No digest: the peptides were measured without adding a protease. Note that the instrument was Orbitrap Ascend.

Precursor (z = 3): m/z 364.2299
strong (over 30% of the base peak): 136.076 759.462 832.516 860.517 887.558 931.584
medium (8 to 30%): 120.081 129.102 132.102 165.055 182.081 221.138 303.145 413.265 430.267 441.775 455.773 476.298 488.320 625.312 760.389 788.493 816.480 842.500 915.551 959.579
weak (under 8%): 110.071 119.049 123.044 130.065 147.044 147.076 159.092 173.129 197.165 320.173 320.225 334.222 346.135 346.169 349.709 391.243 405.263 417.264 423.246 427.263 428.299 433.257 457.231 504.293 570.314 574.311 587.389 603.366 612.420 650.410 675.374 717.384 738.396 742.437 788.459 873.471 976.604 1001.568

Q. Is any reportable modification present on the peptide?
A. None.

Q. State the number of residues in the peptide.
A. 9 residues long.

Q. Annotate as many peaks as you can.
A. 132.102 y1; 136.076 imm Y; 303.145 b2-17; 320.173 b2; 405.263 a3; 433.257 b3; 476.298 a4; 488.320 y4; 504.293 b4; 587.389 y5; 603.366 b5; 742.437 b6-17; 759.462 b6; 832.516 a7; 842.500 b7-18; 860.517 b7; 931.584 a8; 959.579 b8

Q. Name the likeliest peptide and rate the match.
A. YRLAVRTVI (confident, 99%)

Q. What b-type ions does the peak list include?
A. b2, b3, b4, b5, b6, b7 and b8.

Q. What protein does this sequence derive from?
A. Large ribosomal subunit protein bL20m (MRPL20, Q9BYC9), residues 39 to 47.